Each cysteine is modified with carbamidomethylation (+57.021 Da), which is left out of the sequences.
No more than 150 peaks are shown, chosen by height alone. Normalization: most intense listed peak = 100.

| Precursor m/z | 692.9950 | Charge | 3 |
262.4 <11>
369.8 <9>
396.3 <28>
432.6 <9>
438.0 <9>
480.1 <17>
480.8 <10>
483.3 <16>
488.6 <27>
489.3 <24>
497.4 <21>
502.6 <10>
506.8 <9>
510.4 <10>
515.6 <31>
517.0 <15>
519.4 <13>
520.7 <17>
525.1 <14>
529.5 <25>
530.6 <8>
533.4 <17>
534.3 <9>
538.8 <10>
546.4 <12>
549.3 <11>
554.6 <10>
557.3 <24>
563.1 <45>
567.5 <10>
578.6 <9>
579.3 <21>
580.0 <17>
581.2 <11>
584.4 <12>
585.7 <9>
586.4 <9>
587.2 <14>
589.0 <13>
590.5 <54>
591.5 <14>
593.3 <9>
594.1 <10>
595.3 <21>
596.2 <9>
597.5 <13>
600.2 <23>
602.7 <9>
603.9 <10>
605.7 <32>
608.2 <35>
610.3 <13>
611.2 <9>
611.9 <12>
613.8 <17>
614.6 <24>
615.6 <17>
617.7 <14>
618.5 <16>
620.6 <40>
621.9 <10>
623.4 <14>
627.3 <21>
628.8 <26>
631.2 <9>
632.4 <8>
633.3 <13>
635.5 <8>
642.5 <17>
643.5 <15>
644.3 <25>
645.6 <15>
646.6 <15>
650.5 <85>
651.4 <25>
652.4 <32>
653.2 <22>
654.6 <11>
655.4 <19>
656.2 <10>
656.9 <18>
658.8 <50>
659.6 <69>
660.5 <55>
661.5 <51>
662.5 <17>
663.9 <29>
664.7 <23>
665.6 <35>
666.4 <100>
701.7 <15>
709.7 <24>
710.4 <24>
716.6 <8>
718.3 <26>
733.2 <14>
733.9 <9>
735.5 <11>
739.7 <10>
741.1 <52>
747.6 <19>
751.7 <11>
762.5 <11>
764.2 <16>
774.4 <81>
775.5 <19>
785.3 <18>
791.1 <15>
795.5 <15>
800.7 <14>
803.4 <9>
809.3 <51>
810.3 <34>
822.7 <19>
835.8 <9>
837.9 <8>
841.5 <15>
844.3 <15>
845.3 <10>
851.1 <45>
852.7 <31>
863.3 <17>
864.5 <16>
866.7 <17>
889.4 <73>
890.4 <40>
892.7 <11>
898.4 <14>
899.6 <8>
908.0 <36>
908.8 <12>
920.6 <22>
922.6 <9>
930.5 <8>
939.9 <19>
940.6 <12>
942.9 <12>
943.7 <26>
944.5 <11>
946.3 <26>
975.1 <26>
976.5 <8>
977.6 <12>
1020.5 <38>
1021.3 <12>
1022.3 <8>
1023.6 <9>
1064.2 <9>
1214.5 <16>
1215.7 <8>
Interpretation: KAIM(+15.99)HHEGHMDDGLNLSR
Confidence in the match: 0.99
Modifications: oxidation on M4
Chemical formula: C85H137N29O28S2
Theoretical neutral mass: 2075.9629 Da
Intensity explained: 25%
Cleavages seen: 10 of 17
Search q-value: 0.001
Taxon: Mus musculus
Measured neutral mass: 2075.963 Da
Order taken from the database: A2-M4, H6-E7, G13-L14, N15-R18
Fragment ions: 489.3 y4 | 659.6 y6 | 774.4 y7 | 889.4 y8 | 1020.5 y9 | 1214.5 y11 | 608.2 y11(2+) | 741.1 y13(2+) | 809.3 y14(2+) | 975.1 y17(2+) | 650.5 y17(3+) | 863.3 b7 | 920.6 b8 | 529.5 b9(2+) | 652.4 b11(2+) | 930.5 y16-18(2+) | 716.6 b6-18 | 579.3 y10(2+) or b5-18 | 775.5 y7 iso1 | 890.4 y8 iso1 | 1021.3 y9 iso1 | 1215.7 y11 iso1

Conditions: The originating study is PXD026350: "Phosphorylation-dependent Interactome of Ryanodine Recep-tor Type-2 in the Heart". Species sampled: Mus musculus. The study maps proteins that bind the cardiac ryanodine receptor RyR2 in mouse ventricles and asks how phosphorylation at serine 2814 changes these interactions. Wild-type ventricular lysates were pulled down with anti-RyR2 antibody, IgG isotype control or beads only. Parallel anti-RyR2 pull-downs were done from wild-type, S2814A (non-phosphorylatable) and S2814D (phosphomimetic) knock-in mice. The sample: material: heart ventricle lysate; treatment: anti-RyR2 antibody. The proteins underwent trypsin digestion. Instrument = LTQ Orbitrap Discovery; fragmentation = CID. Fragment masses are of low resolution, good to about 0.5 m/z.